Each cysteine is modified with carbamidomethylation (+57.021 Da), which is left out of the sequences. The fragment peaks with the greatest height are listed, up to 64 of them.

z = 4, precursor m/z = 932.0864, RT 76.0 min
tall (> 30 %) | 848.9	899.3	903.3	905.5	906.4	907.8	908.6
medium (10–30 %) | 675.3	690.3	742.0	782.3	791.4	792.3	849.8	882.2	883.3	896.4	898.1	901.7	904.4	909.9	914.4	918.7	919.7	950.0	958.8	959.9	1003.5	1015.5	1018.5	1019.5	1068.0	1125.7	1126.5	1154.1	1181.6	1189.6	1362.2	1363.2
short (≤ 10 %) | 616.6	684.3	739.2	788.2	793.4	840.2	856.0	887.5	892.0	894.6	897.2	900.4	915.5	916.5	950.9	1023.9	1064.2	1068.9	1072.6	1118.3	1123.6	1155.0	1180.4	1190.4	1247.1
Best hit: FSEMMDHMGGDEDVDLPEVDGADDDSQDS(ph)DDEK [strong]; else FSEMMDHMGGDEDVDLPEVDGADDDS(ph)QDSDDEK [very weak]
Elemental formula: C144H214N37O71PS3
Calculated mass: 3724.3172 Da
Mass error: -0.2 ppm
Explained intensity: 53%
Protein: Prostaglandin E synthase 3 (Ptges3, Q9R0Q7)
Protein positions: 123-155
Species: Mus musculus
Measured neutral mass: 3724.316 Da
Order taken from the database: F1-G10, D11-E12, P17-E18, S26-Q27, D28-K33
Annotation under the best match: 788.2 is y6 | 1003.5 is y8 | 1118.3 is y9 | 958.8 is y17++ | 1015.5 is y18++ | 1123.6 is b10 | 684.3 is b12++ | 742.0 is b13++ | 791.4 is b14++ | 848.9 is b15++ | 905.5 is b16++ | 1018.5 is b18++ | 1068.0 is b19++ | 1125.7 is b20++ | 1154.1 is b21++ | 1189.6 is b22++ | 1247.1 is b23++ | 1362.2 is b25++ | 690.3 is y6-H3PO4 | 899.3 is y7-NH3 | 1023.9 is y19-H3PO4++ | 896.4 is b16-H2O++ | 1180.4 is y21++ or b22-H2O++ | 907.8 is prec-H3PO4++++ | 900.4 is y7-NH3 isotope

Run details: Origin (species): Mus musculus. Conditions of this sample: material: hippocampus; time: 9 months of age; extract: TiO2-enriched phosphopeptides. The enzyme used for digestion was trypsin. Instrument used: LTQ Orbitrap Elite. Fragmentation used: CID. Low-resolution MS/MS; allow 0.5 m/z on fragment masses.